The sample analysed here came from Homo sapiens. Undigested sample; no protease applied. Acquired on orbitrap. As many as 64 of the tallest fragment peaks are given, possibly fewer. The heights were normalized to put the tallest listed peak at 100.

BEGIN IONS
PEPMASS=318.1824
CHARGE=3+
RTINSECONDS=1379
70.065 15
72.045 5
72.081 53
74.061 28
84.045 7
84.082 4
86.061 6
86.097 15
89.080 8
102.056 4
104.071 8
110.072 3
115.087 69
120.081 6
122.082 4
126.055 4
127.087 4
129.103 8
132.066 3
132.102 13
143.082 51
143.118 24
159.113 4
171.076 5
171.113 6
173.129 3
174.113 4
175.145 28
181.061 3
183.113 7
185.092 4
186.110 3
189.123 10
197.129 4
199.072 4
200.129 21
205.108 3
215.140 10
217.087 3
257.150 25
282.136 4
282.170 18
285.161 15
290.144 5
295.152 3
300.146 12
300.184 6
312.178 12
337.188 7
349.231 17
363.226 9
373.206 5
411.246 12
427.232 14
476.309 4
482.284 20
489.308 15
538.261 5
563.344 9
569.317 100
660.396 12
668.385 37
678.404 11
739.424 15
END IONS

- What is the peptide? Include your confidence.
  1) AAAAVSAVHR (confident, 99%)

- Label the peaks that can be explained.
  immonium V (72.081); immonium H (110.072); a(2)+ (115.087); b(2)+ (143.082); int(AV-CO) (143.118); int(AV) (171.113); y(2)-NH3+ (295.152); y(2)+ (312.178); y(3)+ (411.246); y(4)+ (482.284); y(5)+ (569.317); y(6)+ (668.385); y(7)+ (739.424)

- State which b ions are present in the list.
  b2.

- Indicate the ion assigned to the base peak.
  The ion observed at m/z 569.317 is y(5)+. It represents the last 5 residues (SAVHR), charge 1+.

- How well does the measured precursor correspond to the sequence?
  The calculated m/z is 318.1823, so the error is +0.4 ppm.